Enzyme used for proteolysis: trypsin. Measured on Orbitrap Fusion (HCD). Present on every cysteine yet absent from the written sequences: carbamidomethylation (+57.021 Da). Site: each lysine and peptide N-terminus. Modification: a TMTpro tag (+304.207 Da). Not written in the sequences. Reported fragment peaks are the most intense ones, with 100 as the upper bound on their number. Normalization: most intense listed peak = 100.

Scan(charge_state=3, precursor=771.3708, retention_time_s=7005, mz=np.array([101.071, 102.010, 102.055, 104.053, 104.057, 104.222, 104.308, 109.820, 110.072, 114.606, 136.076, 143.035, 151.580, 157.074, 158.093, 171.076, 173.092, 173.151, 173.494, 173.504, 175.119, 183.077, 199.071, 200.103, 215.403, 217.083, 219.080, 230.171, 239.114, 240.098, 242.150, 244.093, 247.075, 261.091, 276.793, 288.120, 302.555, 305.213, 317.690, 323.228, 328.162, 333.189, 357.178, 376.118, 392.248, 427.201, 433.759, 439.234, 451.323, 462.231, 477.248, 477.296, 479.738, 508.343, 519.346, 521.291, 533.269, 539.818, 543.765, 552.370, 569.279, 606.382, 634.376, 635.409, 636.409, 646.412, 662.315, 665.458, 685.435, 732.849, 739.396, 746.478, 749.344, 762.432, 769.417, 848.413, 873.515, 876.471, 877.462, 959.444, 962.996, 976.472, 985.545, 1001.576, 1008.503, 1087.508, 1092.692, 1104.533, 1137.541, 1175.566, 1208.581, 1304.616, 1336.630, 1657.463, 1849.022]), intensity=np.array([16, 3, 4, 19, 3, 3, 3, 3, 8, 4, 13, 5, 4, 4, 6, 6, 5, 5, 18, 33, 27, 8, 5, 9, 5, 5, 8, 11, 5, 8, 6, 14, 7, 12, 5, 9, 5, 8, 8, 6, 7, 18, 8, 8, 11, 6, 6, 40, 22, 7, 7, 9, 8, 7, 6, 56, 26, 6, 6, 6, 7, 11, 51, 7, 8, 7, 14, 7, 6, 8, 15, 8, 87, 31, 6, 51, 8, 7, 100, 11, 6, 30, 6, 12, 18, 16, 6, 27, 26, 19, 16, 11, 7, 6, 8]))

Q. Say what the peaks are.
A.
- y1 +R, 175.119
- y3 +SA, 333.189
- y4 +E, 462.231
- y5 +A, 533.269
- y6 +E, 662.315
- y7 +S, 749.344
- y8 +V, 848.413
- y9 +Q, 976.472
- y10 +Q, 1104.533
- y11 +A, 1175.566
- y12 +E, 1304.616
- b1 +S, 392.248
- b2 +E, 521.291
- b3 +L, 634.376
- b4 +Q, 762.432
- b5 +D, 877.462
- b6 +M, 1008.503
- b7 +E, 1137.541
- b8 +A, 1208.581
- b9 +Q, 1336.630
- y1-NH3, 158.093
- y9-NH3, 959.444
- y9-H2O++, 479.738
- y10-NH3, 1087.508
- y10-H2O++, 543.765
- a3, 606.382
- int. SE-H2O, 199.071
- int. AQ, 200.103
- int. SE, 217.083
- int. DM-CO, 219.080
- int. LQ, 242.150
- int. QD, 244.093
- int. DM, 247.075
- int. ME, 261.091
- int. SEA, 288.120
- int. AQQ, 328.162
- int. LQD, 357.178
- int. DME, 376.118
- immonium Q, 101.071
- immonium E, 102.055
- immonium M, 104.053
- intact tag, 305.213

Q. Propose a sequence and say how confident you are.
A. SELQDMEAQQVSEAESAR (near certain)

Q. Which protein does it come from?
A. Golgin subfamily A member 5 (Golga5, Q9QYE6), residues 492 to 509.

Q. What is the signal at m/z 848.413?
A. The ion observed at m/z 848.413 is y8. It represents the last 8 residues (VSEAESAR), charge 1+.